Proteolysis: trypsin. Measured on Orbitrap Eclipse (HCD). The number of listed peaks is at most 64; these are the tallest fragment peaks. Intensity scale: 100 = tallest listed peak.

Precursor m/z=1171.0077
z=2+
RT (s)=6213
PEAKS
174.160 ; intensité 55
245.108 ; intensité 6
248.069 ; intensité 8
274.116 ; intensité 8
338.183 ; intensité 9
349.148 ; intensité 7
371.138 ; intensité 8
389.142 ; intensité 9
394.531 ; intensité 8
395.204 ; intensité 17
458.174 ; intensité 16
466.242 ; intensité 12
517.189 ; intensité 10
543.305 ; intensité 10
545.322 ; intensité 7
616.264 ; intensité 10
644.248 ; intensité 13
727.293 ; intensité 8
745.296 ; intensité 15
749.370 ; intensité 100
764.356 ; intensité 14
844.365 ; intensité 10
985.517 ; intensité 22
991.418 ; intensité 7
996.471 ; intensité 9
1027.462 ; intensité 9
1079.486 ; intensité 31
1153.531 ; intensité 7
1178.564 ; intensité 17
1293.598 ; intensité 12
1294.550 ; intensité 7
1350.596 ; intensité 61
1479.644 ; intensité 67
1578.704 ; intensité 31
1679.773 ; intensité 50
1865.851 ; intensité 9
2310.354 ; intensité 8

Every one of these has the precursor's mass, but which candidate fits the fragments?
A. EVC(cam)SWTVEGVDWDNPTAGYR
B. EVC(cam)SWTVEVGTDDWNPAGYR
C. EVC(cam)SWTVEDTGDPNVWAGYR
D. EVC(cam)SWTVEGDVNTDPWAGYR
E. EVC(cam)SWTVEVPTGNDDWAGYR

D, namely EVC(cam)SWTVEGDVNTDPWAGYR. Looking at matched b and y ions, we get 12 for A, 10 for B, 10 for C, 14 for D and 10 for E.

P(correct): 0.99
Fragment assignments:
248.069	int C(cam)S
338.183	y_2
371.138	b_3-18
389.142	b_3
395.204	y_3
458.174	b_4-18
466.242	y_4
644.248	b_5-18
745.296	b_6-18
749.370	y_6
844.365	b_7-18
991.418	b_8
1079.486	y_9
1178.564	y_10
1293.598	y_11
1350.596	y_12
1479.644	y_13
1578.704	y_14
1679.773	y_15
1865.851	y_16